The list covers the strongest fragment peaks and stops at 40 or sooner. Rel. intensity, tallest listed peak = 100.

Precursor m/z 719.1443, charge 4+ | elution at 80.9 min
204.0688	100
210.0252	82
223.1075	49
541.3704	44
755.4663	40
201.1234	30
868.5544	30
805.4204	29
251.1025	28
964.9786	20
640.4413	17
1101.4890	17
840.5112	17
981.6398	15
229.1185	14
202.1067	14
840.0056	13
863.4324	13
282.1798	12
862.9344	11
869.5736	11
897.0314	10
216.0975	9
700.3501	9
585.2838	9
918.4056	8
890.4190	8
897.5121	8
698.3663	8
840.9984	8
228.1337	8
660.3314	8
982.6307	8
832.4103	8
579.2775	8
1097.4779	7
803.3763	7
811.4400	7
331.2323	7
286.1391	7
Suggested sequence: SYLNTVSNTTNPTEKEIIIDVPLALK
Match probability: 90%
Formula: C128H213N31O43
Calculated monoisotopic mass: 2872.5434 Da
Intensity explained: 41%
Bond coverage: 11 of 25
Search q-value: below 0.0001
From protein: Photosystem I reaction center subunit III (psaF, D1J7A8)
Neutral mass: 2872.548 Da
Stretches of unproven order: S1-Y2, L3-T5, V6-T10, P12-E16, P22-L23, A24-K26
Identified fragments:
  223.1075 a2
  251.1025 b2
  282.1798 int. PLA
  331.2323 y3
  541.3704 y5
  579.2775 b5
  585.2838 int. PTEKE
  640.4413 y6
  660.3314 b6-H2O
  755.4663 y7
  840.0056 y15^2
  840.5112 y15^2+i
  868.5544 y8
  890.4190 b16^2
  897.0314 y16^2
  981.6398 y9

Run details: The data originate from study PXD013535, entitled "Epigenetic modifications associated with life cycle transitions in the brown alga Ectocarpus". Sample source (organism): Ectocarpus siliculosus. Sample conditions: strain: Ec32; material: histones from isolated nuclei; extract: acid-extracted histones, SDS-PAGE gel band, protease digest. The protein sample was treated with trypsin for digestion. Recorded with HCD fragmentation (instrument: Q Exactive HF-X).